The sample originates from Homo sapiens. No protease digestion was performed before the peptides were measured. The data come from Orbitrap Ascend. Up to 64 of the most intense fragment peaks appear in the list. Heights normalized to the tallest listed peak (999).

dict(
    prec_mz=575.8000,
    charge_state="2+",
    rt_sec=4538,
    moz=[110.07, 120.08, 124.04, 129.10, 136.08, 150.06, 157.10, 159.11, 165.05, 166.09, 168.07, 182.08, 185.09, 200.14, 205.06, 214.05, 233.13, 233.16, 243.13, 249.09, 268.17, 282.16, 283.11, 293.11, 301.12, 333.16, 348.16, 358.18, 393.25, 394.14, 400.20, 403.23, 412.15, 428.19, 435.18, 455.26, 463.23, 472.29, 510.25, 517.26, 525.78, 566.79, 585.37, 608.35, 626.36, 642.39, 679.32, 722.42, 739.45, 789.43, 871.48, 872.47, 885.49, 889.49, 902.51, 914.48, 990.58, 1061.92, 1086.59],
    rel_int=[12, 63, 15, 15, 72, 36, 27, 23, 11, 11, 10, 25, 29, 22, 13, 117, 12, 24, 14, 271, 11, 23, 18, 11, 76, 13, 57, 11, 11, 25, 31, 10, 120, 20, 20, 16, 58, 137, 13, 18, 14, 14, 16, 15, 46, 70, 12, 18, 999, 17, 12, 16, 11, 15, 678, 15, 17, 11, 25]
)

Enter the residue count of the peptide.
Its length is 10 residues.

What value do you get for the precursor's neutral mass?
1149.585 Da, calculated as (m/z − 1.00728) × 2.

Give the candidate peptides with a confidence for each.
TM[+15.9949]YPGLPSRL (prob. 99%)

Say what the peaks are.
imm Y 136.08; b2-CH4SO 185.09; b2 249.09; internal-PGL 268.17; b3-CH4SO 348.16; b3-H2O 394.14; b3 412.15; y4-NH3 455.26; y4 472.29; b9^2 510.25; parent-H2O^2 566.79; y5 585.37; internal-PGLPSR 608.35; y6 642.39; b6 679.32; y7-NH3 722.42; y7 739.45; y8-NH3 885.49; y8 902.51

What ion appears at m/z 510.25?
m/z 510.25 is labelled b9^2, which refers to the first 9 residues (TMYPGLPSR), charge 2+.

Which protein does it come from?
Actin-related protein 2 (ACTR2, P61160), residues 308 to 317.